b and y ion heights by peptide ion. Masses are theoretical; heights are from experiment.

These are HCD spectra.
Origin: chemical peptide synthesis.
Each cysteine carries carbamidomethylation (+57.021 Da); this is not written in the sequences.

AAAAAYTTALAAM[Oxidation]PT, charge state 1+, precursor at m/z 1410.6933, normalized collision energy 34
<peaks>
143.0815(0.107) b(2);
214.1186(0.457) b(3);
217.1183(0.330) y(2);
285.1557(0.801) b(4);
356.1928(1.000) b(5);
364.1537(0.169) y(3);
519.2562(0.667) b(6);
620.3038(0.260) b(7);
721.3515(0.396) b(8);
792.3887(0.373) b(9);
905.4727(0.368) b(10);
976.5098(0.157) b(11);
1047.5470(0.036) b(12)
</peaks>

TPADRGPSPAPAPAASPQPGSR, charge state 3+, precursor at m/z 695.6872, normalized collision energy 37
<peaks>
175.1190(0.054) y(1);
199.1077(0.079) b(2);
208.6162(0.006) y(4)^2;
262.1510(0.007) y(2);
270.1448(0.045) b(3);
319.1725(0.012) y(3);
321.1719(0.052) y(6)^2;
348.1772(0.008) b(7)^2;
364.6879(0.012) y(7)^2;
385.1718(0.012) b(4);
391.6932(0.065) b(8)^2;
400.2065(0.032) y(8)^2;
416.2252(0.290) y(4);
440.2196(0.073) b(9)^2;
475.7382(0.171) b(10)^2;
484.2514(0.262) y(10)^2;
519.7700(0.009) y(11)^2;
524.2645(0.070) b(11)^2;
541.2729(0.046) b(5);
544.2838(0.033) y(5);
559.7831(0.055) b(12)^2;
568.2964(0.010) y(12)^2;
598.2944(0.022) b(6);
608.3094(0.009) b(13)^2;
641.3365(0.703) y(6);
643.8280(0.011) b(14)^2;
679.3466(0.009) b(15)^2;
695.3471(0.009) b(7);
728.3686(0.405) y(7);
782.3792(0.227) b(8);
799.4057(0.536) y(8);
835.4183(0.013) b(18)^2;
850.9450(0.017) y(18)^2;
870.4428(0.367) y(9);
879.4319(0.080) b(9);
908.4584(0.024) y(19)^2;
943.9770(0.045) y(20)^2;
950.4690(0.633) b(10);
967.4955(1.000) y(10);
992.5034(0.017) y(21)^2;
1038.5327(0.146) y(11);
1118.5588(0.238) b(12);
1135.5854(0.208) y(12);
1206.6226(0.026) y(13);
1286.6488(0.006) b(14)
</peaks>

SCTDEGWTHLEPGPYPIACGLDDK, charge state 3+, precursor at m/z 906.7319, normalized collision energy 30
<peaks>
147.1128(0.102) y(1);
248.0699(0.383) b(2);
262.1397(0.187) y(2);
377.1667(0.100) y(3);
464.1446(0.039) b(4);
490.2508(0.027) y(4);
494.7420(0.196) y(9)^2;
547.2722(0.129) y(5);
624.8001(0.043) y(11)^2;
701.8372(0.207) y(13)^2;
707.2906(0.243) b(12)^2;
707.3029(0.243) y(6);
735.8013(0.025) b(13)^2;
778.3400(0.423) y(7);
891.4241(0.176) y(8);
891.4300(0.176) y(16)^2;
988.4768(1.000) y(9);
1114.9724(0.043) b(20)^2;
1151.5402(0.067) y(10);
1185.5389(0.029) y(21)^2;
1187.4786(0.098) b(10);
1236.0629(0.095) y(22)^2;
1248.5929(0.079) y(11);
1305.6144(0.044) y(12);
1316.5212(0.256) b(11);
1402.6671(0.327) y(13);
1470.5955(0.034) b(13)
</peaks>

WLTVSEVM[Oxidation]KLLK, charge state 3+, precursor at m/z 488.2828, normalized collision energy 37
<peaks>
147.1128(0.834) y(1);
187.1441(0.382) y(3)^2;
260.1969(0.513) y(2);
300.1707(0.570) b(2);
324.7093(0.050) y(5)^2;
373.2809(0.322) y(3);
374.2435(0.128) y(6)^2;
401.2183(0.079) b(3);
438.7648(0.042) y(7)^2;
482.2808(0.368) y(8)^2;
501.3759(0.491) y(4);
531.8150(0.169) y(9)^2;
582.3389(0.120) y(10)^2;
648.4113(0.457) y(5);
747.4797(0.387) y(6);
876.5223(0.263) y(7);
963.5543(1.000) y(8);
1062.6228(0.135) y(9)
</peaks>

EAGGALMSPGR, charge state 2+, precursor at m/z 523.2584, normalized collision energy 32
<peaks>
175.1190(0.050) y(1);
201.0870(0.083) b(2);
232.1404(0.015) y(2);
258.1085(0.015) b(3);
274.1365(0.004) y(5)^2;
315.1299(0.029) b(4);
329.1932(0.276) y(3);
330.6785(0.014) y(6)^2;
366.1971(0.003) y(7)^2;
386.1670(0.056) b(5);
416.2252(0.625) y(4);
499.2511(0.021) b(6);
547.2657(1.000) y(5);
660.3497(0.660) y(6);
731.3868(0.150) y(7);
788.4083(0.117) y(8);
845.4298(0.449) y(9);
916.4669(0.030) y(10)
</peaks>

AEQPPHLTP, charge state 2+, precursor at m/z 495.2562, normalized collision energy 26
<peaks>
116.0706(0.353) y(1);
201.0870(0.352) b(2);
217.1183(0.063) y(2);
329.1456(0.197) b(3);
437.7245(0.033) b(8)^2;
564.3140(0.076) y(5);
661.3668(1.000) y(6);
773.3940(0.086) b(7);
789.4254(0.125) y(7);
874.4418(0.247) b(8)
</peaks>

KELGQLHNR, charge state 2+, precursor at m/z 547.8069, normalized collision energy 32
<peaks>
175.1190(0.271) y(1);
289.1619(0.164) y(2);
362.6961(0.072) y(6)^2;
371.2289(0.098) b(3);
419.2381(0.240) y(7)^2;
426.2208(0.149) y(3);
483.7594(0.154) y(8)^2;
539.3049(0.879) y(4);
667.3634(0.164) y(5);
669.3930(0.089) b(6);
724.3849(0.581) y(6);
837.4689(1.000) y(7);
966.5115(0.545) y(8)
</peaks>

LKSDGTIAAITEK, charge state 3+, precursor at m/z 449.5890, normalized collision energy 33
<peaks>
147.1128(0.265) y(1);
242.1863(0.078) b(2);
245.6472(0.030) y(4)^2;
251.1370(0.004) b(5)^2;
276.1554(0.231) y(2);
281.1658(0.013) y(5)^2;
301.6609(0.025) b(6)^2;
316.6843(0.015) y(6)^2;
329.2183(0.017) b(3);
373.2263(0.008) y(7)^2;
377.2031(0.838) y(3);
393.7214(0.011) b(8)^2;
444.2453(0.044) b(4);
490.2871(0.485) y(4);
501.2667(0.046) b(5);
553.2904(0.005) y(11)^2;
561.3243(0.715) y(5);
602.3144(0.548) b(6);
617.3379(0.007) y(12)^2;
632.3614(1.000) y(6);
715.3985(0.163) b(7);
745.4454(0.084) y(7);
786.4356(0.045) b(8);
857.4727(0.027) b(9);
903.5146(0.007) y(9)
</peaks>

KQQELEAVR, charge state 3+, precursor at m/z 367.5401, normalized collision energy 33
<peaks>
175.1190(0.707) y(1);
257.1608(0.299) b(2);
257.6346(0.012) b(4)^2;
274.1874(0.246) y(2);
345.2245(0.806) y(3);
385.2194(0.220) b(3);
474.2671(1.000) y(4);
514.2620(0.305) b(4);
587.3511(0.109) y(5);
627.3461(0.045) b(5)
</peaks>

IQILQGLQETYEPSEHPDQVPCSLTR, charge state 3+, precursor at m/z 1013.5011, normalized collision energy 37
<peaks>
175.1190(0.054) y(1);
242.1499(1.000) b(2);
276.1666(0.021) y(2);
355.2340(0.338) b(3);
389.2507(0.015) y(3);
468.3181(0.034) b(4);
476.2827(0.029) y(4);
538.2637(0.011) y(9)^2;
586.7900(0.009) y(10)^2;
596.3766(0.007) b(5);
636.3134(0.009) y(5);
653.3981(0.020) b(6);
655.3195(0.032) y(11)^2;
733.3661(0.403) y(6);
763.3568(0.016) y(13)^2;
766.4822(0.006) b(7);
811.8832(0.133) y(14)^2;
832.4346(0.060) y(7);
876.4045(0.006) y(15)^2;
957.9362(0.011) y(16)^2;
960.4931(0.205) y(8);
1008.4600(0.019) y(17)^2;
1072.9813(0.012) y(18)^2;
1075.5200(0.043) y(9);
1137.0106(0.006) y(19)^2;
1172.5729(0.416) y(10);
1222.0634(0.017) y(21)^2;
1309.6317(0.088) y(11);
1342.6346(0.005) y(23)^2;
1438.6743(0.011) y(12);
1525.7064(0.019) y(13);
1622.7592(0.148) y(14);
1751.8018(0.016) y(15);
1914.8651(0.010) y(16)
</peaks>

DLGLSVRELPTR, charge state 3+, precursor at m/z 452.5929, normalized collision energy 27
<peaks>
175.1190(0.012) y(1);
187.1133(0.002) y(3)^2;
229.1183(0.051) b(2);
276.1666(0.001) y(2);
286.1397(0.019) b(3);
373.2194(0.018) y(3);
386.2272(0.003) y(6)^2;
399.2238(0.002) b(4);
435.7614(0.012) y(7)^2;
479.2774(0.096) y(8)^2;
486.3035(0.007) y(4);
535.8195(0.059) y(9)^2;
540.8060(0.001) b(10)^2;
564.3302(1.000) y(10)^2;
615.3461(0.005) y(5);
620.8723(0.007) y(11)^2;
870.4680(0.002) b(8)
</peaks>

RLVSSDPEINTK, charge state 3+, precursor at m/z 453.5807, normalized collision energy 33
<peaks>
147.1128(0.680) y(1);
248.1605(0.236) y(2);
270.1924(0.230) b(2);
351.1951(0.410) y(6)^2;
362.2034(0.174) y(3);
369.2609(0.321) b(3);
456.2929(0.198) b(4);
475.2875(0.312) y(4);
543.3250(0.213) b(5);
604.3301(0.358) y(5);
658.3519(1.000) b(6);
701.3828(0.378) y(6)
</peaks>

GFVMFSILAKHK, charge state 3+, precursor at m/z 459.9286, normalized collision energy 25
<peaks>
147.1128(0.085) y(1);
205.0972(0.385) b(2);
284.1717(0.085) y(2);
298.6976(0.009) y(5)^2;
304.1656(0.133) b(3);
355.2396(0.009) y(6)^2;
398.7556(0.066) y(7)^2;
412.2667(0.025) y(3);
435.2061(0.008) b(4);
472.2898(0.355) y(8)^2;
483.3038(0.085) y(4);
537.8101(0.737) y(9)^2;
587.3443(1.000) y(10)^2;
596.3879(0.131) y(5);
660.8785(0.027) y(11)^2;
709.4719(0.045) y(6);
796.5040(0.154) y(7);
943.5724(0.143) y(8);
1074.6128(0.011) y(9)
</peaks>